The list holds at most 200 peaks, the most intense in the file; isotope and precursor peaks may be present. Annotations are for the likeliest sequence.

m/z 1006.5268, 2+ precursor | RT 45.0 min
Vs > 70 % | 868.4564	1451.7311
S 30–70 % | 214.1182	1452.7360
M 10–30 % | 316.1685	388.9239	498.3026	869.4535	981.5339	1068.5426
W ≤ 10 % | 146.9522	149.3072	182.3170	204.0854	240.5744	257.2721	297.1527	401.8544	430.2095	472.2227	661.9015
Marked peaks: 498.3026 y4, 868.4564 y8, 981.5339 y9 +L, 214.1182 b2 +VN, 869.4535 y8+i
Rank 1: VNLSFPSAQSLPASDTHLK [90%]
Molecular formula: C89H142N24O29
Calculated mass: 2011.0375 Da
Error: +0.8 ppm
Bonds covered: 4 of 18
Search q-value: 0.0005
Source protein: Pregnancy zone protein (Pzp, Q61838)
Species: Mus musculus
Measured neutral mass: 2011.039 Da

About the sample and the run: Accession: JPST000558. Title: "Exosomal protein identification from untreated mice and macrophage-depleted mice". The sample analysed here came from Mus musculus. Conditions of this sample: material: plasma-derived exosomes; treatment: untreated. The proteins underwent trypsin digestion. The instrument used was Q Exactive.